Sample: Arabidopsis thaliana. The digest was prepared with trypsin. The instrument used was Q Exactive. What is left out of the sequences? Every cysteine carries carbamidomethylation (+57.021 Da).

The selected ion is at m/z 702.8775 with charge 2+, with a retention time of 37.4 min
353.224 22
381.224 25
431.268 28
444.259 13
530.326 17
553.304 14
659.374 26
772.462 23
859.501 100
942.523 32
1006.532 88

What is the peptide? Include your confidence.
1. EGLVM(ox)SLEVNIGK [near certain]

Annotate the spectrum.
859.50  y8
1006.53  y9
431.27  y4
659.37  y6
381.22  b4-H2O
772.46  y7
530.33  y5
553.30  y10^2

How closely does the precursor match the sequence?
Theory gives m/z 702.8738; the error is then +5.3 ppm.

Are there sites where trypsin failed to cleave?
Zero missed sites.

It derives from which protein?
Ferredoxin-dependent glutamate synthase 1, chloroplastic/mitochondrial (GLU1, Q9ZNZ7), residues 621 to 633 (other genes whose proteins hold it: 5).

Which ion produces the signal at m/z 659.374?
The peak at m/z 659.374 comes from y6, that is, the last 6 residues (EVNIGK), charge 1+.